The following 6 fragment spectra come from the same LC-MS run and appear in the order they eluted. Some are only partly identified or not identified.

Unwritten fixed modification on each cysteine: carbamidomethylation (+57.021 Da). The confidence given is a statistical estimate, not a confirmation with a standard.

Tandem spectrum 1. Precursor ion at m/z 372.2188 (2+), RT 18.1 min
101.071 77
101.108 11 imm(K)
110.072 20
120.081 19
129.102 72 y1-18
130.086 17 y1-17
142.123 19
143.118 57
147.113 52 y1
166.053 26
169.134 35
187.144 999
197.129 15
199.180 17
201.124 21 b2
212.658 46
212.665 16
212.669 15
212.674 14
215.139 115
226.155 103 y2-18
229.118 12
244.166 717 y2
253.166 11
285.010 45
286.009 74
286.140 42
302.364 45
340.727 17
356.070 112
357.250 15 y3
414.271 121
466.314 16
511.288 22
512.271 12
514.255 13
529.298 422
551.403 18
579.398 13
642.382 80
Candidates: {"SLDALPK": 0.45}

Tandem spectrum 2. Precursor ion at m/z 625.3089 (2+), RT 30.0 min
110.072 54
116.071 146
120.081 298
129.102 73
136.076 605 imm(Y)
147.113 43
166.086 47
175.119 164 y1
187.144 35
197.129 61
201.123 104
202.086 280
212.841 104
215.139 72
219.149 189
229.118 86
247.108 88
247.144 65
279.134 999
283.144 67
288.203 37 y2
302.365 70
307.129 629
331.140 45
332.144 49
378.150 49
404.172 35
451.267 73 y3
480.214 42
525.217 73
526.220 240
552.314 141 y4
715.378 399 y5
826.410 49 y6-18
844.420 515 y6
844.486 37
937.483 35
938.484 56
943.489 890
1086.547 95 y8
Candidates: {"YELEYTYLR": 0.99}

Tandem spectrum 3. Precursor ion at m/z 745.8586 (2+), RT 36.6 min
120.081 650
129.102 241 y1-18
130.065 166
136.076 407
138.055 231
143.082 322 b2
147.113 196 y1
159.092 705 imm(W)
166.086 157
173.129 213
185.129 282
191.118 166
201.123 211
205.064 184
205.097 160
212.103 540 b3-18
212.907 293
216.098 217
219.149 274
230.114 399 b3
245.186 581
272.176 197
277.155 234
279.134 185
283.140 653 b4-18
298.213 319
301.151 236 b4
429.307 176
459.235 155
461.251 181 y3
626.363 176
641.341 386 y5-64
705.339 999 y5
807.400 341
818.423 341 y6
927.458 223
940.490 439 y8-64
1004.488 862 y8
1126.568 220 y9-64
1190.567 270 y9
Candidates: {"AASAWGELPM[+15.9949]WQK": 0.99}

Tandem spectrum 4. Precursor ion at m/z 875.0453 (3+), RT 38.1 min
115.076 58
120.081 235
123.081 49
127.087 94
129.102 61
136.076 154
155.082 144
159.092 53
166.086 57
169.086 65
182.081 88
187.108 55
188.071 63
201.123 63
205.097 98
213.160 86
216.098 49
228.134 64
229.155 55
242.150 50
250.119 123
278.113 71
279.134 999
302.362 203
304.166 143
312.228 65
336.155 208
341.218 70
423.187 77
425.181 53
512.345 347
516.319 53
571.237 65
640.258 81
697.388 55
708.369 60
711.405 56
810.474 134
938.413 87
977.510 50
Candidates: no confident match

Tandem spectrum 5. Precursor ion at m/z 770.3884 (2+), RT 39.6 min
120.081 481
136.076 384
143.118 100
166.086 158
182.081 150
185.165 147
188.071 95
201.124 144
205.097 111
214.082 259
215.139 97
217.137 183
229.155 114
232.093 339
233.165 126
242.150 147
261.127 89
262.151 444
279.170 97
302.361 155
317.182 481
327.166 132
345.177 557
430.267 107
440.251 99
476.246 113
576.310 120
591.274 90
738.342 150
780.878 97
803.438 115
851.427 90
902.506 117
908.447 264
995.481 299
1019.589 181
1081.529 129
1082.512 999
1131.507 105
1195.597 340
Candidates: no peptide assigned

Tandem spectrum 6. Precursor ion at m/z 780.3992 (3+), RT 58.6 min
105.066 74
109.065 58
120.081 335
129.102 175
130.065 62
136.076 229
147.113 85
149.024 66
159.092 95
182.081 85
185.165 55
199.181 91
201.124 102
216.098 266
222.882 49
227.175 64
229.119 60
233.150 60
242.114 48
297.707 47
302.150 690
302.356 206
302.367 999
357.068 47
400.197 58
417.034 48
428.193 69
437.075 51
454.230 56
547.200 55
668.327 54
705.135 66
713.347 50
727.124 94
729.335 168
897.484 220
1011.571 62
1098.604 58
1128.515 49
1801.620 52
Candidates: unknown

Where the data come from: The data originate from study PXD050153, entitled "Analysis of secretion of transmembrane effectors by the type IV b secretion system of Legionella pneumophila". The sample under study is from Legionella pneumophila. Proteolytic enzyme: trypsin. Peptides were fragmented with HCD and the spectra were recorded on Q Exactive.